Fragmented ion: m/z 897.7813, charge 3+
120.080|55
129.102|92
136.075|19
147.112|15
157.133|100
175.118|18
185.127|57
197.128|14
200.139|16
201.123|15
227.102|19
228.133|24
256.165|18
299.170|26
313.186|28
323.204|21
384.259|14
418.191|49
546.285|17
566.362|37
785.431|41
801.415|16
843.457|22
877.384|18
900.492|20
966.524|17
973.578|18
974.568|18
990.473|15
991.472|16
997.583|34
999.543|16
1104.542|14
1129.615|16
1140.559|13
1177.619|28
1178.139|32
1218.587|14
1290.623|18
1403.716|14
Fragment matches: 418.191 y4 | 546.285 y5 +K | 1290.623 y11 | 1403.716 y12 +I | 1140.559 y20(2+) | 1218.587 y22(2+) +GV | 185.127 b2 +AI | 256.165 b3 +A | 313.186 b4 +G | 157.133 a2 | 228.133 int(AGV) | 120.080 immonium F | 136.075 immonium Y
Hits:
* AIAGVSGFGYDHLILNVEW[+31.9898]AKPSTN	very low
Measured neutral mass: 2690.322 Da

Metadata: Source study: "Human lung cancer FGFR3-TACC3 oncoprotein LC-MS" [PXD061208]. Sample: Homo sapiens. Experimental condition: strain: A549; material: cell lysate immunoprecipitate; extract: anti-FLAG immunoprecipitation. Protease for the digest: trypsin. Fragmentation was carried out by HCD, with Orbitrap Exploris 480 as the instrument.